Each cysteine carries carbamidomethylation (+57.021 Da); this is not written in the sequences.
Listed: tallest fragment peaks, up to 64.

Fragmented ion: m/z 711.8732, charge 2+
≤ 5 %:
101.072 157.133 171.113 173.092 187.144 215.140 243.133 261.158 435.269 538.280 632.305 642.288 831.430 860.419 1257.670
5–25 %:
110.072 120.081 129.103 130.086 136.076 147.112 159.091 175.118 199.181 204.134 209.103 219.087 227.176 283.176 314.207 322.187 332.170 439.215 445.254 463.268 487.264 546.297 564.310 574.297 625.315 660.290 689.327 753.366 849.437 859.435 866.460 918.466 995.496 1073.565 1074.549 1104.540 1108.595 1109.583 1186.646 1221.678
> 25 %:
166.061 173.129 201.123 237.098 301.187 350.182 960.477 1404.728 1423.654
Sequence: (+27.99)-HALITGIDSWPGK, probability 0.85 / another sequence or form, probability 0.15
Modified residues: formylation on the N-terminus
Elemental formula: C65H99N17O19
Precursor error: +1.1 ppm
Measured neutral mass: 1421.732 Da
Ions assigned:
- 110.072: imm. H
- 129.103: y1-H2O
- 130.086: y1-NH3
- 147.112: y1
- 159.091: imm. W
- 166.061: b1
- 171.113: internal GI
- 187.144: internal IT-CO
- 199.181: internal LI-CO
- 204.134: y2
- 209.103: a2
- 215.140: internal IT
- 219.087: b2-H2O
- 227.176: internal LI
- 237.098: b2
- 283.176: y3-H2O
- 301.187: y3
- 322.187: a3
- 332.170: b3-H2O
- 350.182: b3
- 435.269: a4
- 445.254: b4-H2O
- 463.268: b4
- 487.264: y4
- 546.297: b5-H2O
- 564.310: b5
- 574.297: y5
- 689.327: y6
- 831.430: b8-H2O
- 849.437: b8
- 859.435: y8
- 918.466: b9-H2O
- 960.477: y9
- 1073.565: y10
- 1104.540: b10-H2O
- 1186.646: y11
- 1257.670: y12

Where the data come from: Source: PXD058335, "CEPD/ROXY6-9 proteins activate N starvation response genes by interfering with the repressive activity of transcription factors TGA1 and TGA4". Species sampled: Arabidopsis thaliana. Conditions of this sample: strain: Col-0; material: root; treatment: biotin 150 µM, 1 h; extract: streptavidin pull-down of biotinylated proteins. Cleavage enzyme: trypsin. Data were collected on Q Exactive HF. Peaks come from MaxQuant's processed lists, in which most multiply charged fragments are given as 1+.